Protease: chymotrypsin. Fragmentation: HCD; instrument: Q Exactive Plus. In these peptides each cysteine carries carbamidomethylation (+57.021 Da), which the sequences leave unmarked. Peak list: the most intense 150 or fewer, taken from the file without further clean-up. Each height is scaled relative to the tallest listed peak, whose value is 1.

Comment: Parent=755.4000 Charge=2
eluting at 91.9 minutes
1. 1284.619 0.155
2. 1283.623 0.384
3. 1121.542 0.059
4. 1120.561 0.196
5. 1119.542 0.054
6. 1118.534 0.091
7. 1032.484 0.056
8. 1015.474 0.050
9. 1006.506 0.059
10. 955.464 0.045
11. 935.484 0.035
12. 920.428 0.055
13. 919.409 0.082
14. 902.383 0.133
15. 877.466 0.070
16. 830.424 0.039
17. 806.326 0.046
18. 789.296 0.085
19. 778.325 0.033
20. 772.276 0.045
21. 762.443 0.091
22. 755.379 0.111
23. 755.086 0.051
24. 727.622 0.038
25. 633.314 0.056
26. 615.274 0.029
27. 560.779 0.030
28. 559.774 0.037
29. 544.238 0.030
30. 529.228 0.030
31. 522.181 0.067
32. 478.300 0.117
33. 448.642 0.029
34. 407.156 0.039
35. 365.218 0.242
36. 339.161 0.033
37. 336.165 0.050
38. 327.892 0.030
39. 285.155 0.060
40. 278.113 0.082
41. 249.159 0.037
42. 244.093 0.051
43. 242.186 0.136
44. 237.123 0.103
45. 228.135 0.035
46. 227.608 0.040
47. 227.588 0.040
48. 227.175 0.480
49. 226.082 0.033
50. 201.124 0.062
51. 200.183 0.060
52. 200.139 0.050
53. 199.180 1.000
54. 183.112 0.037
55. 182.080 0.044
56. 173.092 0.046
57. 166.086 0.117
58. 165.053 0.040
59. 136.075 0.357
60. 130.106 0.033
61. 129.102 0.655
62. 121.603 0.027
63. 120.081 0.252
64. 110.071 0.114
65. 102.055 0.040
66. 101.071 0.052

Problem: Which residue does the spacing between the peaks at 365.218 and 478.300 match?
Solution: The gap comes to 113.082. The residue that fits is leucine or isoleucine (L/I), residue mass 113.084.

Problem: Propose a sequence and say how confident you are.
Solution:
  IIYNEDNGIIKAF [almost certain, 99%]

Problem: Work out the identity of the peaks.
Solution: imm(E) 102.055, imm(F) 120.081, imm(Y) 136.075, y1 166.086, a2 199.180, KA internal 200.139, a2 13C 200.183, NE-18 internal 226.082, b2 227.175, y2 237.123, IK internal 242.186, NE internal 244.093, YN internal 278.113, NGI internal 285.155, y3 365.218, YNE internal 407.156, y4 478.300, YNED internal 522.181, b5 633.314, y7 762.443, y8 877.466, b8-17 902.383, b8 919.409, y9 1006.506, b9-17 1015.474, b9 1032.484, y10 1120.561, y11 1283.623, y11 13C 1284.619

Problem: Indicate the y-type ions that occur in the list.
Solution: y1, y2, y3, y4, y7, y8, y9, y10 and y11.

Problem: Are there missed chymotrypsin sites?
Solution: 1 missed: after Y3.